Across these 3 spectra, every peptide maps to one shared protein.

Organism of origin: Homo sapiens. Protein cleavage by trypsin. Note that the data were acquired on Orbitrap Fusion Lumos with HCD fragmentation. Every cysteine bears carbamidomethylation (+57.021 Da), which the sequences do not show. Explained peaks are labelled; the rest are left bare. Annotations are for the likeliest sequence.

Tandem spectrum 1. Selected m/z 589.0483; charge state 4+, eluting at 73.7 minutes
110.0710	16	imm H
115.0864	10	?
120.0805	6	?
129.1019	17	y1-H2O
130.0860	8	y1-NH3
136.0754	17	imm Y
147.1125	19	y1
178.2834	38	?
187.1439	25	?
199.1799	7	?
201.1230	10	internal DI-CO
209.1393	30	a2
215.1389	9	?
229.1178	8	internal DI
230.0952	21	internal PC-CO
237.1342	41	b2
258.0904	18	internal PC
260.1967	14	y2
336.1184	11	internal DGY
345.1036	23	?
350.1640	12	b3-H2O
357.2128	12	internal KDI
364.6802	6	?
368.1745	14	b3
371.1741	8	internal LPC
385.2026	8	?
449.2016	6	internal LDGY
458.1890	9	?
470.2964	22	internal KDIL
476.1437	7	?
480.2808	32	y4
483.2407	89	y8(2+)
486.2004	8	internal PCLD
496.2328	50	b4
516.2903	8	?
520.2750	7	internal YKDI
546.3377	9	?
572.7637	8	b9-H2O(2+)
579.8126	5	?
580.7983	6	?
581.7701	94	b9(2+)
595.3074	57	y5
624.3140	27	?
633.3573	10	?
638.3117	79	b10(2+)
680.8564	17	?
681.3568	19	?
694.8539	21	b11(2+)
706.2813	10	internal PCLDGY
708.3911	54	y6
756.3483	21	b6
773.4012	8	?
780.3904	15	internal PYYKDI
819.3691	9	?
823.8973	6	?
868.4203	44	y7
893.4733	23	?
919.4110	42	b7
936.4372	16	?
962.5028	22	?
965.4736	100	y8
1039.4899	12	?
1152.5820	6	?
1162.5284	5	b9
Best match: HVMQPYYKDILPCLDGYLK
Chance of being right: 0.99

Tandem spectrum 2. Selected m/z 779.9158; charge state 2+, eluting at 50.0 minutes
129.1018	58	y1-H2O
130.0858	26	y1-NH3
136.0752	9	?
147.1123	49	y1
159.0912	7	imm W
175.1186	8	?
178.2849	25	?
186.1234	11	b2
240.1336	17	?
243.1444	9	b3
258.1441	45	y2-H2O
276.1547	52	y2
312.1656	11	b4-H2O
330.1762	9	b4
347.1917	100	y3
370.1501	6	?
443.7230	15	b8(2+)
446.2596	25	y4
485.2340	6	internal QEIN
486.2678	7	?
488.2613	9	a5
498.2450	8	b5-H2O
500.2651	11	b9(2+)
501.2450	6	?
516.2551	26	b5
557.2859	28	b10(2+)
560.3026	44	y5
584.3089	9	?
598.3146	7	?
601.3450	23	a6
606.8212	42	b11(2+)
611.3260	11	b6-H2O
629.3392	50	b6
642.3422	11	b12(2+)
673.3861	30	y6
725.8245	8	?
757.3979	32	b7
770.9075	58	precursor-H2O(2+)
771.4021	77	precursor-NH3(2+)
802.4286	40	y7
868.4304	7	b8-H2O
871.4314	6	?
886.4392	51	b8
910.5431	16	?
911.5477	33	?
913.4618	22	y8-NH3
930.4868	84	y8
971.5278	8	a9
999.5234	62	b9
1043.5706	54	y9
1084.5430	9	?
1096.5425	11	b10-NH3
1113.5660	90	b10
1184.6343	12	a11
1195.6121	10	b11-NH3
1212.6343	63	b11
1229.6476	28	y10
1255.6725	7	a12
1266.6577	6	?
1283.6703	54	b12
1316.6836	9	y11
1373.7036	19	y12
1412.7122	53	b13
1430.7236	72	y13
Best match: KGGSWIQEINVAEK
Chance of being right: 0.99

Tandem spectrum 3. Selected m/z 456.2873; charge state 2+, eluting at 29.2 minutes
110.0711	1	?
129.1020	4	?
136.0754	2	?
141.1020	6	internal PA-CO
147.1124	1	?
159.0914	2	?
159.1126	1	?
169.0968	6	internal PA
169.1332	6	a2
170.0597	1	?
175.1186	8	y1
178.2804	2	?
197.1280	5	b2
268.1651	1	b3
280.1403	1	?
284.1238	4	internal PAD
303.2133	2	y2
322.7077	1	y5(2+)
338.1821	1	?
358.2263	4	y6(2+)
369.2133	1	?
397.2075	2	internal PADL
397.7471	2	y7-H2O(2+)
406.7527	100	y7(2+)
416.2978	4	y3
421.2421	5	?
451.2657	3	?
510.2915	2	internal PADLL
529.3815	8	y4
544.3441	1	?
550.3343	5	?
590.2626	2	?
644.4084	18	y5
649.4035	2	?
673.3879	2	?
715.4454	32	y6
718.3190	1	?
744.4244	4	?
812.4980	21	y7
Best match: VPADLLKR
Chance of being right: 0.99

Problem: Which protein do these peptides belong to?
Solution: DNA-dependent protein kinase catalytic subunit (PRKDC, P78527).